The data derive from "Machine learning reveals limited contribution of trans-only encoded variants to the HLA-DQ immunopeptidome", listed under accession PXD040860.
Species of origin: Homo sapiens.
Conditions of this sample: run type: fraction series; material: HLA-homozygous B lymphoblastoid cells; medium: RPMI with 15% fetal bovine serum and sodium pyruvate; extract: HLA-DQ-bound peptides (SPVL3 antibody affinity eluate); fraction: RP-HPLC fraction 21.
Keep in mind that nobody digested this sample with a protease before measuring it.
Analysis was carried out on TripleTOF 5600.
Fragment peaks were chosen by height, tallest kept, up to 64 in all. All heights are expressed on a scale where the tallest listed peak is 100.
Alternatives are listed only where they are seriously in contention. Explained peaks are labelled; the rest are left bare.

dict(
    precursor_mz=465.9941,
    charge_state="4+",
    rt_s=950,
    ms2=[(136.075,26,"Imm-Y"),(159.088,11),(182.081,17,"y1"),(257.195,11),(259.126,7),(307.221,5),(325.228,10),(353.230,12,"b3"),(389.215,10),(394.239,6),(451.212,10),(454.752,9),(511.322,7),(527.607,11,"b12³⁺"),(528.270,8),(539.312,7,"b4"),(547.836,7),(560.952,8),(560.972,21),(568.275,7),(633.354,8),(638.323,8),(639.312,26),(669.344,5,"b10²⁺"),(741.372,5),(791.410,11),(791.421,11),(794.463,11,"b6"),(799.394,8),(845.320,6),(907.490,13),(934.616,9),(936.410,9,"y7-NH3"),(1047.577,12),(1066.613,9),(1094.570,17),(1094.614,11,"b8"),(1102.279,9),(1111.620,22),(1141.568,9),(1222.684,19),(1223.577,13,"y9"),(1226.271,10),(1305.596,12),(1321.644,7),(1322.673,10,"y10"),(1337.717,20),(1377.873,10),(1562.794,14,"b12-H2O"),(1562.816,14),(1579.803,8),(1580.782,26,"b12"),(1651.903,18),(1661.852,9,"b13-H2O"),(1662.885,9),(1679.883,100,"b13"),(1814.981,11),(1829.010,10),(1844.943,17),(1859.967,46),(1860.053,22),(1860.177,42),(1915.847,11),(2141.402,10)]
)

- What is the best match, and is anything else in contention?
    RPVWVRNWQDKDVY - 99%

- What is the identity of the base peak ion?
  The peak at m/z 1679.883 comes from b13, that is, the first 13 residues (RPVWVRNWQDKDV), charge 1+.

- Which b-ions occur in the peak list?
  b3, b4, b6, b8, b10, b12 and b13.

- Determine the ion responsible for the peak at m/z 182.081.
  Identity of m/z 182.081: y1 - the last residue (Y), charge 1+.